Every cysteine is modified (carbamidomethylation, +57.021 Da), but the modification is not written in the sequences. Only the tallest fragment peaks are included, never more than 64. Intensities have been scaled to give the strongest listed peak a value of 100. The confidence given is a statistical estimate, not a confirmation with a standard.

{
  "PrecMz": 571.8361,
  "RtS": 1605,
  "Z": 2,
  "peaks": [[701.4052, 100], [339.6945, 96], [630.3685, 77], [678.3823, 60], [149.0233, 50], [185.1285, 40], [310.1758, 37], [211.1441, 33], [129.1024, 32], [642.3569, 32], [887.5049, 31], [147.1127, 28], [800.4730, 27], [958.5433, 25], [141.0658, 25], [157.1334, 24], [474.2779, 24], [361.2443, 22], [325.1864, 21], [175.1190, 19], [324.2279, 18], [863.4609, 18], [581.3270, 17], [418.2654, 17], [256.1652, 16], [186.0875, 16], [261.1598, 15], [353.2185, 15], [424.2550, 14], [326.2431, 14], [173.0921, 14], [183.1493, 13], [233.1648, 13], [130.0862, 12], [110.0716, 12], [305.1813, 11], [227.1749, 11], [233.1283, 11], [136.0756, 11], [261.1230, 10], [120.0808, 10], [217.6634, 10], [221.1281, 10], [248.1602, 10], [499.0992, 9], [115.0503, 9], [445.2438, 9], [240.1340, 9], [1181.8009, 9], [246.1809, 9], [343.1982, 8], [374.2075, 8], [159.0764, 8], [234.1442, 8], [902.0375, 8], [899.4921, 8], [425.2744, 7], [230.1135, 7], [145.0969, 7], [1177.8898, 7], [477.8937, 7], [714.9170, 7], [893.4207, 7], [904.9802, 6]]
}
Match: LAASVAGVGK[GG]R
Confidence: very high, 99%
Other possibilities: none found
Elemental formula: C48H87N17O15
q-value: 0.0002
Residues the ladder does not order: L1-A2, G7-V8, G9-K10
Peak annotations:
157.1334 → a2
175.1190 → y1
185.1285 → b2
230.1135 → int AAS
256.1652 → b3
325.1864 → b4-H2O
343.1982 → b4
424.2550 → b5-H2O
474.2779 → y3
630.3685 → y5
701.4052 → y6
800.4730 → y7
887.5049 → y8
958.5433 → y9

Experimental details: Sample: Phaffia rhodozyma. Conditions of this sample: strain: CBS 6938; genotype: wild type; material: cells; time: 12 h culture; extract: K-ε-GG ubiquitin remnant peptide enrichment. Protease used: trypsin. The mass spectrometer used was Q Exactive HF-X, with HCD as the fragmentation method.